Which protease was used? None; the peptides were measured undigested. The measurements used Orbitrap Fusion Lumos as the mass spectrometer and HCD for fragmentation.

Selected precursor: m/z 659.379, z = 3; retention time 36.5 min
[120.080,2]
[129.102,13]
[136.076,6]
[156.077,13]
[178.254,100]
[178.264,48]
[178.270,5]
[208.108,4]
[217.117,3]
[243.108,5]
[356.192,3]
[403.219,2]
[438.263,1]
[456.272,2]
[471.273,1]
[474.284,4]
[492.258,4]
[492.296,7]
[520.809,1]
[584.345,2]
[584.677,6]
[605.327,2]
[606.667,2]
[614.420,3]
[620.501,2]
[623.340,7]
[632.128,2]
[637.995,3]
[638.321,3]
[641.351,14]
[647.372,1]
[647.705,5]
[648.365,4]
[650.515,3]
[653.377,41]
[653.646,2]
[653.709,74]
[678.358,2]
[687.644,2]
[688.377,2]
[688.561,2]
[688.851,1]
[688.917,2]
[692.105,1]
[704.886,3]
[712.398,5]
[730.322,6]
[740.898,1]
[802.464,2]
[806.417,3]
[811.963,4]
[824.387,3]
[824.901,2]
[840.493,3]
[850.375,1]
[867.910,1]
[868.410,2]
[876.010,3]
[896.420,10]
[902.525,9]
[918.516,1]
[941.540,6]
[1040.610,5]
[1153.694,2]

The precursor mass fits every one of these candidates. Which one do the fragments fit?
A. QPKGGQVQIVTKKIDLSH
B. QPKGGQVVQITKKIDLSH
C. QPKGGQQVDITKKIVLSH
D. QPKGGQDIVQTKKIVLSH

A
Matched b and y ion counts: 12 for A, 9 for B, 7 for C and 6 for D.

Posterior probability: 99%
Peak labels: 156.077 y1+, 208.108 b2-H2O+, 243.108 y2+, 356.192 y3+, 403.219 b8-H2O++, 471.273 y8++, 520.809 y9++, 584.345 y16+++, 653.377 prec-H2O+++, 653.709 prec-NH3+++, 678.358 b7-NH3+, 712.398 y6+, 802.464 b15-NH3++, 806.417 b8-NH3+, 811.963 y15++, 840.493 y7+, 876.010 y16++, 902.525 b17-NH3++, 918.516 b9-H2O+, 941.540 y8+, 1040.610 y9+, 1153.694 y10+